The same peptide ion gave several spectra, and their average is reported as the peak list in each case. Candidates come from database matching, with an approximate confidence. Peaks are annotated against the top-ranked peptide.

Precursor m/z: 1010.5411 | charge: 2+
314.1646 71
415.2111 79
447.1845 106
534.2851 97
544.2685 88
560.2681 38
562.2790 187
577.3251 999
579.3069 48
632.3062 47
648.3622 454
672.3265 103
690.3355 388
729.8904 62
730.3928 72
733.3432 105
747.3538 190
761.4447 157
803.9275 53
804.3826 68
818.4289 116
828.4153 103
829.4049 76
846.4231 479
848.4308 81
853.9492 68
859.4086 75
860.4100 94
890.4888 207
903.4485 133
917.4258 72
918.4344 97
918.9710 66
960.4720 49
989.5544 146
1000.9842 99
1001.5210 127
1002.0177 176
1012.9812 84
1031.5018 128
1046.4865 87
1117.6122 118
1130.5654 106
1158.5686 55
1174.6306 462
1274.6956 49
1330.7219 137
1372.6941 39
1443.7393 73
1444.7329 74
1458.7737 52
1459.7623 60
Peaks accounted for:
314.1646  b3
415.2111  b4
534.2851  a5
544.2685  b5-H2O
562.2790  b5
577.3251  y5
579.3069  y12-NH3^2+
648.3622  y6
672.3265  b6-H2O
690.3355  b6
729.8904  y15^2+
730.3928  y15^2+ isotope
747.3538  b7
761.4447  y7
818.4289  a8
828.4153  b8-H2O
829.4049  b8-NH3
846.4231  b8
853.9492  y17^2+
890.4888  y8
903.4485  b9
960.4720  b10
989.5544  y9
1001.5210  parent-H2O^2+
1002.0177  parent-NH3^2+
1031.5018  b11
1117.6122  y11
1130.5654  b12
1174.6306  y12
1330.7219  y14
1372.6941  b14
1443.7393  b15
1444.7329  b15 isotope
1458.7737  y15
1459.7623  y15 isotope
Putative peptide: IAETFQGVGGAVELAPGYLK 99%
Modified residues: none; Calculated monoisotopic mass: 2019.0677 Da; Backbone bonds with an ion: 13 of 19

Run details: The sample was taken from Zea mays. Tandem mass spectra were obtained by CID.